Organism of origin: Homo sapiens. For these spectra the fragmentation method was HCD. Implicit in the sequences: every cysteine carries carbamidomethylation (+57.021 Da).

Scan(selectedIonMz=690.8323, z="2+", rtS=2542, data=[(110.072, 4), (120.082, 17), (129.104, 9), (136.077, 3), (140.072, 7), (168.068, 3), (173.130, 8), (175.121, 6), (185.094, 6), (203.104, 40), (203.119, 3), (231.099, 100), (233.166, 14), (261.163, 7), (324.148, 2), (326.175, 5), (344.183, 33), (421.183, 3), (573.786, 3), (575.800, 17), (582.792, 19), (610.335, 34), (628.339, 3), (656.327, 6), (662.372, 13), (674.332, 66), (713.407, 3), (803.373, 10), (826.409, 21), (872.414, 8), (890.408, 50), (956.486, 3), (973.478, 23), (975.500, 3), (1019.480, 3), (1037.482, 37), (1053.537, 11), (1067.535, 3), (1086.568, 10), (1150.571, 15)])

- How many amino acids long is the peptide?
  12 residues.

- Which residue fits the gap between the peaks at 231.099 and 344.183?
  That is a gap of 113.084, so it matches leucine or isoleucine (L/I) (residue mass 113.084).

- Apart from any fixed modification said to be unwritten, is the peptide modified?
  Yes, the peptide carries oxidation on M12.

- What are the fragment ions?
  y4 (421.183), y6 +PR (674.332), y7 +E (803.373), y8 +S (890.408), y9 +F (1037.482), y10 +L (1150.571), b2 +TE (231.099), b3 +L (344.183), y6-CH4SO (610.335), y6-H2O (656.327), y8-CH4SO (826.409), y9-CH4SO (973.478), y9-H2O (1019.480), y10-CH4SO (1086.568), b3-H2O (326.175), a2 (203.104), internal LF-CO (233.166), internal LF (261.163), immonium F (120.082)

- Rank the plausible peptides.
  #1 TELFSEPRPTGM[Oxidation] [98%]

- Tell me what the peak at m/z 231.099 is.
  The signal at m/z 231.099 is annotated b2: the first 2 residues (TE), charge 1+.

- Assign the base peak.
  The identity of the m/z 231.099 peak is b2: the first 2 residues (TE), charge 1+.

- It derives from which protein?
  Coiled-coil domain-containing protein 117 (CCDC117, Q8IWD4), residues 250 to 261.

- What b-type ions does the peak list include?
  b2 and b3.